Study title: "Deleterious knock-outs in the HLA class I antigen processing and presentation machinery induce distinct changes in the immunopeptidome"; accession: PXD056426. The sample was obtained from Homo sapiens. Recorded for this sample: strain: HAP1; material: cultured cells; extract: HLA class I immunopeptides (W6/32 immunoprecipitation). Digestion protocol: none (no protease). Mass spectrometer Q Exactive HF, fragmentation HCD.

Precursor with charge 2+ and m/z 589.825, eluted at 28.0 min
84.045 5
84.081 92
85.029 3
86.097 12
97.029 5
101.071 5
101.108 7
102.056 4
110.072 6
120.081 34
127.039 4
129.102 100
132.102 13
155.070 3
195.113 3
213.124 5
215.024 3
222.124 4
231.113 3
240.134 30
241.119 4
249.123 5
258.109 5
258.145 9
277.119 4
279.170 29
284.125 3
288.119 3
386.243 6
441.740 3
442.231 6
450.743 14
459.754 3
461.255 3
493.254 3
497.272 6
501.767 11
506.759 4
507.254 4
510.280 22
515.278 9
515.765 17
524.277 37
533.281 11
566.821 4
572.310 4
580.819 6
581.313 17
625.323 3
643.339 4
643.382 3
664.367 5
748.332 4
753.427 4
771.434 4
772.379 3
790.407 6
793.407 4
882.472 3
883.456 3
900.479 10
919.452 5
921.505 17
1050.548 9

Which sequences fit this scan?
#1 KEKEKQEFL: 0.99

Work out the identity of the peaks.
84.05 Imm-E-H2O; 84.08 Imm-K-NH3; 86.10 Imm-L/I; 101.07 Imm-Q; 101.11 a1; 102.06 Imm-E; 120.08 Imm-F; 132.10 y1; 240.13 b2-H2O; 241.12 b2-NH3; 249.12 EF-CO internal; 258.11 QE internal; 258.15 b2; 277.12 EF internal; 279.17 y2; 386.24 b3; 441.74 b7-H2O^2; 442.23 b7-NH3^2; 450.74 b7^2; 461.26 y7^2; 497.27 b4-H2O; 515.28 b4; 515.77 b8-NH3^2; 524.28 b8^2; 580.82 p-H2O^2; 581.31 p-NH3^2; 643.38 b5; 664.37 y5; 753.43 b6-H2O; 771.43 b6; 793.41 y6; 882.47 b7-H2O; 883.46 b7-NH3; 900.48 b7; 921.51 y7; 1050.55 y8

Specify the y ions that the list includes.
y1, y2, y5, y6, y7 and y8.

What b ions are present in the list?
b2, b3, b4, b5, b6, b7 and b8.